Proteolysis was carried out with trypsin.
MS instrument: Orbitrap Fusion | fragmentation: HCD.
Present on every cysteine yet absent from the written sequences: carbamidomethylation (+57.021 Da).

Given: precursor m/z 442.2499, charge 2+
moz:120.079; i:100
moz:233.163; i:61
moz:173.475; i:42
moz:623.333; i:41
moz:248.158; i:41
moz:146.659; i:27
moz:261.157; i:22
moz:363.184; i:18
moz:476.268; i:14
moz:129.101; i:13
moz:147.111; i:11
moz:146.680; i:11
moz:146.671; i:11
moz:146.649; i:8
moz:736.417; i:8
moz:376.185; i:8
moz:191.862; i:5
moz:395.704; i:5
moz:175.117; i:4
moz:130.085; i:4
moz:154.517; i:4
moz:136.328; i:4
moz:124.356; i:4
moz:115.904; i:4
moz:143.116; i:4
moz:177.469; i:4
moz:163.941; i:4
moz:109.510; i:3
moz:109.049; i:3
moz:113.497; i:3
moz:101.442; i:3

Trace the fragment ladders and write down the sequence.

Precursor: m/z 442.2499; charge: 2+; neutral mass: 882.485 Da.

Starting from water plus a proton (19.018), the y series reads from the C-terminus:
y1 147.111: +128.093 = K
y2 248.158: +101.047 = T
y3 363.184: +115.026 = D
y4 476.268: +113.084 = L/I
y5 623.333: +147.065 = F
y6 736.417: +113.084 = L/I
Mass difference, last y ion to MH+: 147.08 = F

The matched peptide reads FLFLDTK and has a calculated mass of 882.485 Da. Telling L from I takes more than these masses.

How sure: 0.99
Ions assigned:
ion	m/z
y1 +K	147.111
y2 +T	248.158
y3 +D	363.184
y4 +L	476.268
y5 +F	623.333
y6 +L	736.417
b2 +FL	261.157
y1-18	129.101
y1-17	130.085
a2	233.163
int. FLD	376.185
immonium F	120.079